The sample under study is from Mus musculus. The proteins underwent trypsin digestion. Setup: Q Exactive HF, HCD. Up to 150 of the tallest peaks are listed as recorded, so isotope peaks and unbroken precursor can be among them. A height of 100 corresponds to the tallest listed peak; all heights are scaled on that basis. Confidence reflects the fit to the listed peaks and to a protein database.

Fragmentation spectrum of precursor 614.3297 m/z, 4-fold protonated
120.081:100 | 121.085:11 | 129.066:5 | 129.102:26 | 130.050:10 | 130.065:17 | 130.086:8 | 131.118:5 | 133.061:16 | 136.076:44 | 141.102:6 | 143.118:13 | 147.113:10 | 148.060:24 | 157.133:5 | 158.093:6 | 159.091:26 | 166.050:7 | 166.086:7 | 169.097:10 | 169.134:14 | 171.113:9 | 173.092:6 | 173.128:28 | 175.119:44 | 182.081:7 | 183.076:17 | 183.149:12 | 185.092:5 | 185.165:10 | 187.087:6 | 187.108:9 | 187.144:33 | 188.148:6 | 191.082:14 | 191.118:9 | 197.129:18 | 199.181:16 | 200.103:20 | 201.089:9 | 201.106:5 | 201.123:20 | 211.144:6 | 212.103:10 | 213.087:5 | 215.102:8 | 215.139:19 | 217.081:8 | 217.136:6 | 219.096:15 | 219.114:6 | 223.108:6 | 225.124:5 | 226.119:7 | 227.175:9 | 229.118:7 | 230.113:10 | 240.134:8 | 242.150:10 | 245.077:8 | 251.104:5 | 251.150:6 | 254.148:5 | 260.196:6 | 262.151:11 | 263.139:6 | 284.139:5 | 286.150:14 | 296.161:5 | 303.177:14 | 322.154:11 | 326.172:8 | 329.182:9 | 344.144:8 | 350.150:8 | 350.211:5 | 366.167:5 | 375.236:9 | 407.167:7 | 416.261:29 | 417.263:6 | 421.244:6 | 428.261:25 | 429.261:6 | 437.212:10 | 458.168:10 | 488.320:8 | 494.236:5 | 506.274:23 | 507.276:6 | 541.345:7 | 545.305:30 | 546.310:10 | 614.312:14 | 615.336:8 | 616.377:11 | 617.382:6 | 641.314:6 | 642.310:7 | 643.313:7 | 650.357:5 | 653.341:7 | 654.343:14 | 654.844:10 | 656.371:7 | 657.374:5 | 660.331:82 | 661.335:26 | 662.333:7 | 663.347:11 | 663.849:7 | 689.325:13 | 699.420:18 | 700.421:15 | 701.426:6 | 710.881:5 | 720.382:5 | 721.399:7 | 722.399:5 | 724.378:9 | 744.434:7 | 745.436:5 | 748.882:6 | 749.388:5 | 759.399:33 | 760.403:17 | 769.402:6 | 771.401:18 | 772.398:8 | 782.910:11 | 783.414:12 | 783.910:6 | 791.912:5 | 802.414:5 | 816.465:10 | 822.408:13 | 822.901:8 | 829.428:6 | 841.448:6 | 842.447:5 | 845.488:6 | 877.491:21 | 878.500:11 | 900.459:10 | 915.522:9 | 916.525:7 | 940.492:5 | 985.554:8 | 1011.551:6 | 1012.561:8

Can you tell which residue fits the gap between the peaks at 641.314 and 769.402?
With a residue mass of 128.095, lysine (K) matches the gap of 128.088.

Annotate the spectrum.
175.119 (y1); 303.177 (y2); 416.261 (y3); 545.305 (y4); 660.331 (y5); 759.399 (y6); 437.212 (b4); 219.114 (b4++); 494.236 (b5); 641.314 (b6); 769.402 (b7); 286.150 (b8+++); 663.347 (b13++); 791.912 (b16++); 158.093 (y1-NH3); 642.310 (y5-H2O); 322.154 (y5-NH3++); 654.343 (b13-H2O++); 710.881 (b14-H2O++); 782.910 (b16-H2O++); 783.414 (b16-NH3++); 344.144 (VDE internal); 120.081 (imm F); 121.085 (imm F M+1); 417.263 (y3 M+1); 546.310 (y4 M+1); 654.844 (b13-H2O++ M+1); 661.335 (y5 M+1); 662.333 (y5 M+2); 663.849 (b13++ M+1); 760.403 (y6 M+1); 783.910 (b16-NH3++ M+1)

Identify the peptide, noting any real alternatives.
  ADIHGFKSPTGLTLGSLVDEIQR (prob. 0.99)